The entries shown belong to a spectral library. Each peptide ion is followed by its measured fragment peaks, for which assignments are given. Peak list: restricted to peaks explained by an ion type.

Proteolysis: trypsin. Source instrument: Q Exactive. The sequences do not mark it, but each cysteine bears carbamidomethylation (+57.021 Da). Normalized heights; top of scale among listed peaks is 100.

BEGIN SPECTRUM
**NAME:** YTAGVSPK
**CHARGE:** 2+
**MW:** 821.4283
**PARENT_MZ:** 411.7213
mz	Int.	assignment
130.086	12	y1-NH3+
136.076	100	immonium Y
147.113	15	y1+
226.155	7	y2-H2O+
237.124	16	a2+
244.166	32	y2+
247.109	3	b2-H2O+
265.119	3	b2+
331.197	15	y3+
487.289	9	y5+
558.325	20	y6+
659.373	15	y7+
END SPECTRUM
Estimated confidence: 99%

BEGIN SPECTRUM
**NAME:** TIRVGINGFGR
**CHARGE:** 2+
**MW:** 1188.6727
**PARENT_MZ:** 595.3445
mz	Int.	assignment
143.118	17	int GI-CO
158.093	18	y1-NH3+
171.113	9	int GI
175.119	100	y1+
187.144	82	a2+
197.129	5	b2-H2O+
215.139	35	b2+
354.215	9	b3-NH3+
720.378	40	y7+
811.485	10	b8+
819.447	44	y8+
958.527	31	y9-NH3+
END SPECTRUM
Estimated confidence: 99%